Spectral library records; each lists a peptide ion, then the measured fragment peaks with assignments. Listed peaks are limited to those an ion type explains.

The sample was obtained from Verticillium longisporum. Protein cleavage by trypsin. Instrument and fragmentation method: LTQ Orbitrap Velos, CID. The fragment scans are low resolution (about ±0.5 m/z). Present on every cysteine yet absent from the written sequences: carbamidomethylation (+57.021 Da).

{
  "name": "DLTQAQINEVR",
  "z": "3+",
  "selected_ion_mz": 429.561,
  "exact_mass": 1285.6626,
  "mass_to_charge": [175.26,201.11,228.98,259.26,274.25,315.71,329.23,376.83,379.81,403.22,415.26,440.28,458.22,479.37,517.35,518.51,529.76,630.50,639.34,657.24,658.25,770.35,829.44],
  "intensity": [0.069,0.196,0.228,0.183,0.120,0.331,0.202,0.205,0.134,0.205,0.315,0.056,0.060,0.079,0.739,0.049,1.000,0.342,0.206,0.304,0.042,0.029,0.029],
  "label": ["y1+","a2+","b2+","y4++","y2+","y5++","b6++","b7-H2O++","y6++","y3+","y7++","b4-H2O+","b4+","y8++","y4+","y4+ isotope","y9++","y5+","b6-H2O+","b6+","b6+ isotope","b7+","y7+"]
}
Assignment confidence: 99%

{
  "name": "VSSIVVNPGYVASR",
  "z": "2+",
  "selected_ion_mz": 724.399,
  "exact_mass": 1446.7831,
  "mass_to_charge": [256.02,262.31,333.34,359.14,369.19,387.37,432.43,458.37,468.10,486.39,567.18,585.35,586.50,595.45,622.49,631.42,652.51,681.24,699.40,715.38,749.45,853.58,863.41,962.51,998.58,1016.52,1061.59,1174.76,1186.48],
  "intensity": [0.023,0.029,0.064,0.021,0.074,0.056,0.137,0.030,0.127,0.161,0.172,0.187,0.016,0.048,0.110,0.057,0.032,0.139,0.245,0.058,0.962,0.028,1.000,0.854,0.023,0.079,0.452,0.028,0.037],
  "label": ["b3-H2O+","y2+","y3+","a4+","b4-H2O+","b4+","y4+ or y8++","a5+","b5-H2O+","b5+","b6-H2O+","b6+","b6+ isotope","y5+","y12-H2O++","y12++","y6+","b7-H2O+","b7+","precursor-H2O++","y7+","b9+","y8+","y9+","b10-H2O+","b10+","y10+","y11+","b12+"]
}
Assignment confidence: 99%